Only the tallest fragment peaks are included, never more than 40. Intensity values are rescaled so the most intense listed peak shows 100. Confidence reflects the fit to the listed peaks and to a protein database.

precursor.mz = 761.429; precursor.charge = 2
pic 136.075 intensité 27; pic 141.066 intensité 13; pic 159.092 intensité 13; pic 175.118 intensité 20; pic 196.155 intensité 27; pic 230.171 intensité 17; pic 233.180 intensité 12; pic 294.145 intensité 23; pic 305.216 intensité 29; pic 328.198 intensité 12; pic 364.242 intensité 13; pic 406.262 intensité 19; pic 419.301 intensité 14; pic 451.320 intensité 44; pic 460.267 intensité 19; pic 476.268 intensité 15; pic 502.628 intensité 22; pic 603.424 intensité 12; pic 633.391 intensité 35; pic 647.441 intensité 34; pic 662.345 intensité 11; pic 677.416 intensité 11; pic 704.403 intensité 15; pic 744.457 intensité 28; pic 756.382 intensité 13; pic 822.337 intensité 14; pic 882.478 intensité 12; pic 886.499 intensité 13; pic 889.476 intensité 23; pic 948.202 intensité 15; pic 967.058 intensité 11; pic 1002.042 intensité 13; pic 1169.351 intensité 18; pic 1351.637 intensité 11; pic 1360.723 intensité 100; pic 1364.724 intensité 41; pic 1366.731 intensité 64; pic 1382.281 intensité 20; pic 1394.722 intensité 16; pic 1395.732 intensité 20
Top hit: [+304.2071]-TLNQWVMGIR, 0.90
Modifications: a TMTpro tag on the N-terminus
Calculated monoisotopic mass: 1520.8458 Da
Intensity explained: 19%
Bond coverage: 4 of 9
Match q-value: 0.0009
Source protein: Amyloid beta A4 precursor protein-binding family B member 1-interacting protein (APBB1IP, Q7Z5R6)
Residues: 406-415
Species: Homo sapiens
Ion assignments: y1 = 175.118, y4 = 476.268, y7 = 889.476, b1 = 406.262, b3 = 633.391, y3-NH3 = 328.198, imm(W) = 159.092, cleaved tag = 305.216

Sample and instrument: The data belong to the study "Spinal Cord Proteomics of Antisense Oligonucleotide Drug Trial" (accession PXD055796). Sample source (organism): Homo sapiens. The sample: run type: fraction series; material: spinal cord tissue; extract: high-pH reversed-phase peptide fraction; fraction: 25. The enzyme used for digestion was trypsin. Measured on Orbitrap Astral (HCD).